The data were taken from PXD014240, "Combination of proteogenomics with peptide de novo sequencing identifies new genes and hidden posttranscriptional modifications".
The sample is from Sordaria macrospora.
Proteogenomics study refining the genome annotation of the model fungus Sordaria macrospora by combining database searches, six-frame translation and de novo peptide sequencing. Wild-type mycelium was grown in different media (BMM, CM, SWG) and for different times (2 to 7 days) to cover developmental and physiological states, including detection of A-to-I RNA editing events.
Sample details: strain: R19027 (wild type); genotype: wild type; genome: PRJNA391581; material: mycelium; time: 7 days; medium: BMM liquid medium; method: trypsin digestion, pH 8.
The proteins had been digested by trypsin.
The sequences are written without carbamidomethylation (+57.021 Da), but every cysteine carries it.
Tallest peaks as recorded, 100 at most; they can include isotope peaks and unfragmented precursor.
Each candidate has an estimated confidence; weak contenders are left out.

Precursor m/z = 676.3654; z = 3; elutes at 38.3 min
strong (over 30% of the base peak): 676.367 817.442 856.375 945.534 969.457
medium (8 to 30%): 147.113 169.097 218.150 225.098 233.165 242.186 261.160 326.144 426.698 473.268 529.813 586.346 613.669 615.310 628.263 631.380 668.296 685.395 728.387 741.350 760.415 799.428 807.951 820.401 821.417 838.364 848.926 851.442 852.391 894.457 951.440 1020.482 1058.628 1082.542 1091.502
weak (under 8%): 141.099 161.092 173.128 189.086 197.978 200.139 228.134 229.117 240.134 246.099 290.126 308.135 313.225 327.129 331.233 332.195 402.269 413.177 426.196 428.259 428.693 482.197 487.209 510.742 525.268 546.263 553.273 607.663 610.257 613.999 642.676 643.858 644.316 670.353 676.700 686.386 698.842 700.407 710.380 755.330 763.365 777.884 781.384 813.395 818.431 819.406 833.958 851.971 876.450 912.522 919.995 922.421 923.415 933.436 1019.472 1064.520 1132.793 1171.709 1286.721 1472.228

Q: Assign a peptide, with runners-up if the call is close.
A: TSHSSQIDILKGESAAALAK
Estimated probability: 0.99

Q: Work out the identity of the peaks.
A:
147.11: y1
161.09: a2
189.09: b2
200.14: y2-18
218.15: y2
225.10: internal-SH
229.12: internal-ID
242.19: internal-LK
308.14: b3-18
313.23: y3-18
326.14: b3
331.23: y3
402.27: y4
413.18: b4
428.69: b8^2
473.27: y10^2
482.20: b5-18
529.81: y11^2
586.35: y12^2
610.26: b6-18
613.67: y18^3
614.00: y18^3 isotope
628.26: b6
631.38: y7
642.68: y19^3
643.86: y13^2
670.35: precursor-18^3
698.84: b13^2
700.41: y14^2
741.35: b7
760.42: y8
777.88: b15^2
799.43: y9-18
807.95: y16^2
813.40: b16^2
817.44: y9
838.36: b8-18
848.93: b17^2
856.38: b8
920.00: y18^2
945.53: y10
951.44: b9-18
969.46: b9
1058.63: y11
1064.52: b10-18
1082.54: b10
1171.71: y12
1286.72: y13
Likely co-fragmented peptide: FIAPAPGGDGTGYK, 2+, precursor 675.84. Ions: b2 261.16, b3 332.20, y5 525.27, y10 922.42, y11 1019.47